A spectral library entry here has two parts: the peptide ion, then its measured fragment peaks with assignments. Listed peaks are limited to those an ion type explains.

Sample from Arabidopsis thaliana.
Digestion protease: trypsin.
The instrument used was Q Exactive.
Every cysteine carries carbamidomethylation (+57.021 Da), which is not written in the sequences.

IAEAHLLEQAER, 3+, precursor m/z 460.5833
(157.134; 23.5) "a2"
(158.093; 3.2) "y1-NH3"
(173.093; 10.3) "internal AE-CO"
(175.120; 25.3) "y1"
(181.109; 9.1) "internal AH-CO"
(185.130; 11.9) "b2"
(201.088; 15.9) "internal AE"
(209.105; 22.2) "internal AH"
(223.156; 11.8) "internal HL-CO"
(251.151; 14.9) "internal HL"
(304.160; 4.0) "y2"
(320.137; 13.9) "internal EAH-H2O"
(322.189; 11.1) "internal AHL"
(338.147; 20.6) "internal EAH"
(375.201; 11.6) "y3"
(409.185; 24.2) "internal AEAH"
(451.233; 6.2) "internal EAHL"
(485.248; 2.9) "y4-H2O"
(486.234; 6.3) "y4-NH3"
(489.758; 2.8) "y8-NH3(2+)"
(494.275; 14.7) "a5"
(498.270; 31.6) "y8(2+)"
(503.260; 23.7) "y4"
(522.270; 21.3) "b5"
(533.789; 10.9) "y9(2+)"
(589.305; 7.5) "y10-H2O(2+)"
(598.316; 5.1) "y10(2+)"
(614.291; 6.0) "y5-H2O"
(632.303; 42.7) "y5"
(633.829; 25.7) "y11(2+)"
(635.353; 9.9) "b6"
(728.366; 4.6) "y6-NH3"
(745.388; 100.0) "y6"
(841.452; 4.0) "y7-NH3"
(858.473; 87.8) "y7"
(995.532; 13.4) "y8"
(1066.570; 7.2) "y9"
Posterior probability: 0.99

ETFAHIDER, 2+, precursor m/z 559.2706
(120.082; 52.2) "imm F"
(175.120; 33.5) "y1"
(203.102; 3.2) "a2"
(209.105; 8.1) "internal AH"
(213.088; 18.0) "b2-H2O"
(223.157; 2.9) "internal HI-CO"
(229.119; 2.9) "internal ID"
(231.097; 8.2) "b2"
(251.150; 2.8) "internal HI"
(304.163; 100.0) "y2"
(335.172; 28.5) "y5(2+)"
(356.174; 4.4) "internal FAH"
(360.157; 11.9) "b3-H2O"
(366.179; 9.7) "internal HID"
(370.690; 11.1) "y6(2+)"
(419.190; 21.3) "y3"
(437.215; 2.7) "internal AHID"
(444.226; 8.4) "y7(2+)"
(494.751; 2.8) "y8(2+)"
(532.277; 26.4) "y4"
(550.267; 14.2) "precursor-H2O(2+)"
(550.762; 3.2) "precursor-NH3(2+)"
(568.255; 8.9) "b5-H2O"
(586.265; 3.4) "b5"
(669.337; 38.7) "y5"
(740.374; 32.7) "y6"
(796.366; 10.6) "b7-H2O"
(814.383; 4.1) "b7"
(887.449; 19.5) "y7"
Posterior probability: 0.99

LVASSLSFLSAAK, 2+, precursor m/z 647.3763
(120.082; 68.2) "imm F"
(129.103; 26.4) "y1-H2O"
(147.113; 9.3) "y1"
(185.166; 100.0) "a2"
(213.161; 55.6) "b2"
(218.151; 4.8) "y2"
(233.165; 6.4) "internal FL-CO"
(261.162; 7.1) "internal FL"
(284.197; 6.7) "b3"
(376.219; 8.3) "y4"
(471.300; 5.1) "y5-H2O"
(489.309; 8.4) "y5"
(636.373; 8.8) "y6"
(723.401; 25.6) "y7"
(836.485; 9.0) "y8"
(923.524; 19.5) "y9"
(1010.541; 23.6) "y10"
(1064.578; 5.5) "y11-NH3"
(1081.595; 66.3) "y11"
Posterior probability: 0.99

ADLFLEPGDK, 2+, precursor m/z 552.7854
(120.082; 19.8) "imm F"
(129.103; 8.5) "y1-H2O"
(130.087; 2.0) "y1-NH3"
(147.113; 6.1) "y1"
(159.077; 6.2) "a2"
(187.072; 8.5) "b2"
(215.140; 2.0) "internal LE-CO"
(233.167; 14.7) "internal LF-CO"
(243.134; 1.6) "internal LE"
(261.161; 10.0) "internal LF"
(262.140; 5.2) "y2"
(270.109; 9.1) "internal PGD"
(272.163; 2.0) "a3"
(300.157; 15.5) "b3"
(319.163; 7.1) "y3"
(398.205; 6.1) "y4-H2O"
(416.216; 100.0) "y4"
(527.248; 17.8) "y5-H2O"
(545.256; 9.5) "y5"
(658.344; 28.1) "y6"
(805.415; 29.2) "y7"
(918.493; 2.7) "y8"
Posterior probability: 0.99

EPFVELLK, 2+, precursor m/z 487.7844
(120.082; 100.0) "imm F"
(129.103; 15.4) "y1-H2O"
(130.087; 17.9) "y1-NH3"
(147.114; 30.1) "y1"
(199.109; 4.5) "a2"
(201.124; 1.4) "internal VE-CO"
(209.093; 45.7) "b2-H2O"
(215.140; 4.6) "internal EL-CO"
(217.134; 3.0) "internal PF-CO"
(219.151; 45.4) "internal FV-CO"
(229.120; 9.4) "internal VE"
(242.188; 4.6) "y2-H2O"
(243.136; 12.7) "internal EL"
(245.129; 1.5) "internal PF"
(247.146; 14.0) "internal FV"
(260.198; 27.9) "y2"
(342.205; 13.5) "internal VEL"
(356.161; 3.6) "b3-H2O"
(356.219; 2.8) "internal ELL"
(373.283; 19.5) "y3"
(374.738; 1.2) "y6(2+)"
(376.188; 20.0) "internal FVE"
(423.263; 4.6) "y7(2+)"
(455.230; 7.2) "b4-H2O"
(455.291; 1.7) "internal VELL"
(473.244; 1.2) "b4"
(484.315; 17.1) "y4-H2O"
(502.326; 45.1) "y4"
(584.273; 5.0) "b5-H2O"
(601.397; 31.4) "y5"
(748.465; 38.2) "y6"
Posterior probability: 0.99